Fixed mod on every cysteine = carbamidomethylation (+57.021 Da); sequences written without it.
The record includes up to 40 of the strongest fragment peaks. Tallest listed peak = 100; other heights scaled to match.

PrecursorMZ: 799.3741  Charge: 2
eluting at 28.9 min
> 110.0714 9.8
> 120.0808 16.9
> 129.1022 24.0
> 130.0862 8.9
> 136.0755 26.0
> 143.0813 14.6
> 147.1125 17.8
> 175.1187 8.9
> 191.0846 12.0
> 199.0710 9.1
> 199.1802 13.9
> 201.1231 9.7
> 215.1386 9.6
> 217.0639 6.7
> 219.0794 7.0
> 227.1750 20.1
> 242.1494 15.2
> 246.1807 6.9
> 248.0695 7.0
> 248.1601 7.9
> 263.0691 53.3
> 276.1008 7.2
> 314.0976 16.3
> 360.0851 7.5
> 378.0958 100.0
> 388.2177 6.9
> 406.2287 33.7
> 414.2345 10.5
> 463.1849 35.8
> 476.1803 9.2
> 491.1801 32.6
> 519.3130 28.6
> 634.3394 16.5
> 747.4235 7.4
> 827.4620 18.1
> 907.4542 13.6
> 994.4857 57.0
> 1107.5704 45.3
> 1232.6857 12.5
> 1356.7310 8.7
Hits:
1. M[Oxidation]DDIISCIDIGTTK 0.99
Modified residues: oxidation on M1
Theoretical neutral mass: 1596.7375 Da
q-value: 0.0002
Organism: Acetivibrio thermocellus
Neutral mass: 1596.734 Da
Order not fixed by the main ion series: M1-D2, G11-T12
Peak assignments: 147.1125 is y1, 248.1601 is y2, 406.2287 is y4, 519.3130 is y5, 634.3394 is y6, 747.4235 is y7, 907.4542 is y8, 994.4857 is y9, 1107.5704 is y10, 263.0691 is b2, 378.0958 is b3, 491.1801 is b4, 129.1022 is y1-H2O, 130.0862 is y1-NH3, 388.2177 is y4-H2O, 199.0710 is b2-CH4SO, 314.0976 is b3-CH4SO, 360.0851 is b3-H2O, 463.1849 is a4, 199.1802 is internal II-CO, 201.1231 is internal IS, 227.1750 is internal II, 248.0695 is internal SC, 476.1803 is internal SCID

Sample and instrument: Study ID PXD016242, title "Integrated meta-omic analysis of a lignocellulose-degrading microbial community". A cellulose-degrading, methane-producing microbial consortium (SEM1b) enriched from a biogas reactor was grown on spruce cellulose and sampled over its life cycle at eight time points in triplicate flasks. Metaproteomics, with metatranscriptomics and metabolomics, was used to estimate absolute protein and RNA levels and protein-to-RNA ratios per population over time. Sample conditions: organism: SEM1b microbial consortium (Ruminiclostridium thermocellum, Coprothermobacter proteolyticus, Methanothermobacter thermautotrophicus and others); material: cells from culture; medium: spruce cellulose medium; time: 18 h. Protein digestion was performed with trypsin. Measured on Q Exactive (HCD).